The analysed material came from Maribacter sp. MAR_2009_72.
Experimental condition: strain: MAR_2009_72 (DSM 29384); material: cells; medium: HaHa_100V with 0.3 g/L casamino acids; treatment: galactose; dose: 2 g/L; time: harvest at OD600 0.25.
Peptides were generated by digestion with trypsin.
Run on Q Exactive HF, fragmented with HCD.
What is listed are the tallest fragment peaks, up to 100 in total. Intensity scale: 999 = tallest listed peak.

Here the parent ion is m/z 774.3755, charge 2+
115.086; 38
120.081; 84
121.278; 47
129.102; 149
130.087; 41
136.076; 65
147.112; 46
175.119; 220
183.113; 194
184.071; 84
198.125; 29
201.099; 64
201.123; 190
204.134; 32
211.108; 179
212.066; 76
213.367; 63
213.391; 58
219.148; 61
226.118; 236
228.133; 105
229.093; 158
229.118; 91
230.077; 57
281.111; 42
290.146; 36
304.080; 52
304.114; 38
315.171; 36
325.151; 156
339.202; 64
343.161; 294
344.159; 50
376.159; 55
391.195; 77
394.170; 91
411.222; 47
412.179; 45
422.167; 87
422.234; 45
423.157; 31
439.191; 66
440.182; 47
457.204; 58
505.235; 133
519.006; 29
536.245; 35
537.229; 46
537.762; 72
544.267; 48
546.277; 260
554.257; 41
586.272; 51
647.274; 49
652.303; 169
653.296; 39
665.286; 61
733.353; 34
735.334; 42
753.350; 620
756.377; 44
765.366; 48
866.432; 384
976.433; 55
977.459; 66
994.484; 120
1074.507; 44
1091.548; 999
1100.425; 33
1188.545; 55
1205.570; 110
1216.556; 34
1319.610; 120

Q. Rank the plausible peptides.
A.
  EVNNPQITFNTDR, probability 99%

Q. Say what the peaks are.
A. 120.081 (F immonium); 175.119 (y1); 198.125 (int PQ-CO); 201.099 (int NN-CO); 201.123 (a2); 211.108 (b2-H2O); 226.118 (int PQ); 229.093 (int NN); 229.118 (b2); 290.146 (y2); 315.171 (a3); 325.151 (b3-H2O); 339.202 (int PQI); 343.161 (b3); 391.195 (y3); 439.191 (b4-H2O); 440.182 (b4-NH3); 457.204 (b4); 505.235 (y4); 536.245 (b5-H2O); 537.229 (b5-NH3); 537.762 (y9-NH3(2+)); 546.277 (y9(2+)); 554.257 (b5); 652.303 (y5); 665.286 (b6-NH3); 735.334 (y6-H2O); 753.350 (y6); 765.366 (p-H2O(2+)); 866.432 (y7); 977.459 (y8-NH3); 994.484 (y8); 1074.507 (y9-NH3); 1091.548 (y9)